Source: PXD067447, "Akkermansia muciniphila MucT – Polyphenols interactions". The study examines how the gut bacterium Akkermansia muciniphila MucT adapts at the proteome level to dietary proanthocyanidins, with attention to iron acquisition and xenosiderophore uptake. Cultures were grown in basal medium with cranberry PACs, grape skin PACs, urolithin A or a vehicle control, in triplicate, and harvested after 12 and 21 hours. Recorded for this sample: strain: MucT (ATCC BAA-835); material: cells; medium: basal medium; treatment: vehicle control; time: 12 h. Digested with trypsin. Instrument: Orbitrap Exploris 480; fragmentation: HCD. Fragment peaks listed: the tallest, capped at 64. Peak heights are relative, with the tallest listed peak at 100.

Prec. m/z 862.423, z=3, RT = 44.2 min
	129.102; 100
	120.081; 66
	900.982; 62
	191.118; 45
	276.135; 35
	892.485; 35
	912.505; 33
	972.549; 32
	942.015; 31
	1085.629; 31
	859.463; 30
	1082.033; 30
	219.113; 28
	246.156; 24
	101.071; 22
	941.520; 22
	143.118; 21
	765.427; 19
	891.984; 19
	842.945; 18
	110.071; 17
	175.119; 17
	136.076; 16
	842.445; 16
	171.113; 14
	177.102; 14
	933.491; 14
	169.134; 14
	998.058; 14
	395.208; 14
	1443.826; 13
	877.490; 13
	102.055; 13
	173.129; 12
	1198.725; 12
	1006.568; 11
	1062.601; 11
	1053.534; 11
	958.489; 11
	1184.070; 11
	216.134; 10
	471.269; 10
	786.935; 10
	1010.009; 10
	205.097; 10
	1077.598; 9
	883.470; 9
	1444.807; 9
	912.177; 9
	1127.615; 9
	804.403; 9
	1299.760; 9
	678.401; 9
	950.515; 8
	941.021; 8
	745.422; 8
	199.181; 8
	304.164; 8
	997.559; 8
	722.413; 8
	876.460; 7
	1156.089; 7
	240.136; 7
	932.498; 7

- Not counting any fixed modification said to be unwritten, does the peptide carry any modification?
  No reportable modification.

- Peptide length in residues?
  Peptide length = 24 residues.

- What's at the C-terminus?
  Arginine, R.

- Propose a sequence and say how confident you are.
  AFGFGSCDPMEGSTIIINAEKLER
Posterior probability: 99%

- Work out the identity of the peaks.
  175.12: y1, 304.16: y2, 745.42: y6, 859.46: y7, 972.55: y8, 1085.63: y9, 1198.73: y10, 1299.76: y11, 1443.83: y13, 722.41: y13(2+), 786.94: y14(2+), 900.98: y16(2+), 958.49: y17(2+), 1010.01: y18(2+), 1082.03: y20(2+), 1184.07: y22(2+), 219.11: b2, 276.14: b3, 842.45: y7-NH3, 891.98: y16-H2O(2+), 191.12: a2, 177.10: int(FG-CO), 205.10: int(FG), 102.06: imm E, 120.08: imm F, 892.49: y16-H2O(2+)+i

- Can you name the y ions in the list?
  y1, y2, y6, y7, y8, y9, y10, y11, y13, y14, y16, y17, y18, y20 and y22.

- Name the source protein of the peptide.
  Ribonuclease G (rng, A0A6N2RB57), residues 8 to 31; the same sequence is also encoded elsewhere (other genes: 1).